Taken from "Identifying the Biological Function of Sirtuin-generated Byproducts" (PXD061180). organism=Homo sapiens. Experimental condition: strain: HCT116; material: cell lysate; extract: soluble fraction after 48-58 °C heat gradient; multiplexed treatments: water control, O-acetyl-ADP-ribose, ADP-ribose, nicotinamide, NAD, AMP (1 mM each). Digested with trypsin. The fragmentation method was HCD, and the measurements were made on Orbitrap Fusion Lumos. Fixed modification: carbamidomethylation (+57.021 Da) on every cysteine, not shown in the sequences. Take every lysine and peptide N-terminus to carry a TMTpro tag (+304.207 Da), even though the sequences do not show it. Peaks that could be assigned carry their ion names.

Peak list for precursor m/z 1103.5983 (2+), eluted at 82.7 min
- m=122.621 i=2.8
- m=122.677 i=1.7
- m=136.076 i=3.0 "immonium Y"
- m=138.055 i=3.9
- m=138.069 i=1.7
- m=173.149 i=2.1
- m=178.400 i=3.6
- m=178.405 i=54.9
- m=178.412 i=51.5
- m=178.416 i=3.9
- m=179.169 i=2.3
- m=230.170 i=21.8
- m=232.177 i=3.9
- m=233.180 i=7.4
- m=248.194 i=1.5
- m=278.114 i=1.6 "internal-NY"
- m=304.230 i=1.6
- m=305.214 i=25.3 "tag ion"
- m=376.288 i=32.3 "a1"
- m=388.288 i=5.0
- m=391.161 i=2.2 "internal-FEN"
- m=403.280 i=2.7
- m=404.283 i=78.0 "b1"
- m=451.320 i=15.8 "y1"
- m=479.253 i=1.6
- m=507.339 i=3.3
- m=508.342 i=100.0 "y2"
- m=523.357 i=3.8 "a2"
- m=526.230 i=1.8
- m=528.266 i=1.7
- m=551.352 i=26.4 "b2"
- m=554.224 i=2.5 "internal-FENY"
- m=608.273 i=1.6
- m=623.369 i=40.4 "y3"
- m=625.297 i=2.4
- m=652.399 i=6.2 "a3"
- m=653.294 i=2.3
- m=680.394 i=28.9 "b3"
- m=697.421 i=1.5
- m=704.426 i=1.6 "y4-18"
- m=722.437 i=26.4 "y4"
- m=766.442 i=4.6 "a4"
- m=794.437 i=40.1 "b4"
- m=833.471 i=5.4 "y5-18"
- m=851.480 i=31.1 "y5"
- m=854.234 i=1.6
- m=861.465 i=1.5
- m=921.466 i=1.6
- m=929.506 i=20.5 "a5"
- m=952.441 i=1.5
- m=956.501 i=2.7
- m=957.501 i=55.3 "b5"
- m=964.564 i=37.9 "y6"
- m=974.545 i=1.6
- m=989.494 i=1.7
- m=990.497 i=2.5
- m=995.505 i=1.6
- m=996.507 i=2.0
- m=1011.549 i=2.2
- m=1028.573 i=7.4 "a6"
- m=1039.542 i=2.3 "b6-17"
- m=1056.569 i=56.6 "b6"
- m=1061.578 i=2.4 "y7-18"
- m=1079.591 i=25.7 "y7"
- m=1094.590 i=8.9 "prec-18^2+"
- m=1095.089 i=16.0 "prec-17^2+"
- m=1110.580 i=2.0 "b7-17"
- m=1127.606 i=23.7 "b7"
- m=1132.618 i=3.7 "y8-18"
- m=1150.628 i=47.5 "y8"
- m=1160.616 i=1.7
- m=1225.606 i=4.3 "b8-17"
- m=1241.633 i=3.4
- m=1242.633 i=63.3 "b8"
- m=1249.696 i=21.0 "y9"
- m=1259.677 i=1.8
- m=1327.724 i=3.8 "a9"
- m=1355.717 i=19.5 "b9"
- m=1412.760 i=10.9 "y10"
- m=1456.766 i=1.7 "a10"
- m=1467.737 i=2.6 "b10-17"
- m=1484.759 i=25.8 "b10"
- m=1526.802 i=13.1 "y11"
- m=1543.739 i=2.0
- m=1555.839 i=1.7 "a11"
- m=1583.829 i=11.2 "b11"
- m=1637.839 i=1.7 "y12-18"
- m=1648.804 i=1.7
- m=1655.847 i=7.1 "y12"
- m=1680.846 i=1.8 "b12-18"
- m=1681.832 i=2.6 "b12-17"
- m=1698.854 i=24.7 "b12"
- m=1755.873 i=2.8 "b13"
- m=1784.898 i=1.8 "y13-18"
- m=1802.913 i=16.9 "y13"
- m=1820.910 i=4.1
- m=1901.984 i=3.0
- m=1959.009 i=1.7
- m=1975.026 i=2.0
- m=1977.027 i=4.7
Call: VFENYVADIEVDGK
Confidence: 0.99
Also possible: none in contention
Modified residues: only the fixed ones | Elemental formula: C88[13C]14H158N18[15N]4O31 | Monoisotopic mass: 2205.1814 Da | Precursor error: +0.3 ppm | Cleavages seen: 13 of 13 | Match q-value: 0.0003 | Precursor neutral mass: 2205.182 Da | Stretches of unproven order: none